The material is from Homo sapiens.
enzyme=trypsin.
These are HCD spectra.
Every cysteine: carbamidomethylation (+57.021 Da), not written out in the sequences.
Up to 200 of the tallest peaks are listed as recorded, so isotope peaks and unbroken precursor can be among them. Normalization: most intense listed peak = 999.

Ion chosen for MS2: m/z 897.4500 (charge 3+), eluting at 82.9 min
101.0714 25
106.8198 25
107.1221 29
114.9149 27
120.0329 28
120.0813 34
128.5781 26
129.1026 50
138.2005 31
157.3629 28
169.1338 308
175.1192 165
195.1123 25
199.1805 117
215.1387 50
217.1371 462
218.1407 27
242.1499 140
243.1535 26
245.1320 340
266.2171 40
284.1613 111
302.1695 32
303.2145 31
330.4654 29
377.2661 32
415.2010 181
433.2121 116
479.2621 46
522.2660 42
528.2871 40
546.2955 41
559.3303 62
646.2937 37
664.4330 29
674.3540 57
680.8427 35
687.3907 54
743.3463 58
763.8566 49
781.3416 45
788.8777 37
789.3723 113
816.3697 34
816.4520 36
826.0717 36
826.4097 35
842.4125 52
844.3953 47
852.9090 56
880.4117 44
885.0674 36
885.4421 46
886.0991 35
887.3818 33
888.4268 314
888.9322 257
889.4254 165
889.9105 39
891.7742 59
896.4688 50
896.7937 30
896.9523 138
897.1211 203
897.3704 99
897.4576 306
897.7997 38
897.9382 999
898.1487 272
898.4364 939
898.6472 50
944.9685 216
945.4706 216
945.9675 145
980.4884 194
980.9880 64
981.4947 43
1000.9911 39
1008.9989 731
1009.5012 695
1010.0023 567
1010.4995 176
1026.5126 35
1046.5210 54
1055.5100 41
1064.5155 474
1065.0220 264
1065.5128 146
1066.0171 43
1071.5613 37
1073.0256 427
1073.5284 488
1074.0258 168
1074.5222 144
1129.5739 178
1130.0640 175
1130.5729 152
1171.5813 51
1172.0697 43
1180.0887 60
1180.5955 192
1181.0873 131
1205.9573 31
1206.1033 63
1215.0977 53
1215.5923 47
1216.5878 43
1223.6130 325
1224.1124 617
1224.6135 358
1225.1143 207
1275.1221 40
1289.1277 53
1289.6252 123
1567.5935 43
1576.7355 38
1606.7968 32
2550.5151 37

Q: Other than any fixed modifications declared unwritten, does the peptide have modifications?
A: No, none.

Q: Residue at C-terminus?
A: R (arginine).

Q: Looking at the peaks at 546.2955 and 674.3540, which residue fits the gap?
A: They sit 128.0585 apart, and that matches glutamine (Q) (residue mass 128.0586).

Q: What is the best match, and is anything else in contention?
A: IMSTLQGALAQESACNNTLQQQKR
Certainty: firm

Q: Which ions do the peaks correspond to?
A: y18++ at 1008.9989; y18++ isotope at 1009.5012; y22++ isotope at 1224.1124; y18++ 2nd isotope at 1010.0023; y19++ isotope at 1073.5284; y19-NH3++ at 1064.5155; a2 at 217.1371; y19++ at 1073.0256; y22++ 2nd isotope at 1224.6135; b2 at 245.1320; y22++ at 1223.6130; y15++ at 888.4268; y19-NH3++ isotope at 1065.0220; y15++ isotope at 888.9322; y16++ isotope at 945.4706; y16++ at 944.9685; y22++ 3rd isotope at 1225.1143; y17++ at 980.4884; b4-H2O at 415.2010; y20++ at 1129.5739; y18++ 3rd isotope at 1010.4995; y19++ 2nd isotope at 1074.0258; y1 at 175.1192; y16++ 2nd isotope at 945.9675; y19++ 3rd isotope at 1074.5222; internal-LQ at 242.1499; y23++ isotope at 1289.6252; b4 at 433.2121; internal-STL-H2O at 284.1613; y17++ isotope at 980.9880; y4 at 559.3303; y21++ at 1180.0887; parent-NH3+++ at 891.7742; b6 at 674.3540; y14++ at 852.9090; y5 at 687.3907; y23++ at 1289.1277; y22-NH3++ at 1215.0977; y21-NH3++ at 1171.5813; internal-TL at 215.1387; y14-NH3++ at 844.3953; y22-NH3++ isotope at 1215.5923; y17++ 2nd isotope at 981.4947; b5 at 546.2955; b5-H2O at 528.2871; y13++ at 788.8777; y11++ at 680.8427; internal-STL at 302.1695; y2 at 303.2145; a2 isotope at 218.1407; internal-LQ isotope at 243.1535; immonium Q at 101.0714

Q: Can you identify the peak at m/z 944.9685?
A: The peak at m/z 944.9685 is the ion y16++, which here means the last 16 residues (LAQESACNNTLQQQKR), charge 2+.

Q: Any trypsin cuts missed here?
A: It contains 1, located after K23.

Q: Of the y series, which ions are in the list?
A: y1, y2, y4, y5, y11, y13, y14, y15, y16, y17, y18, y19, y20, y21, y22 and y23.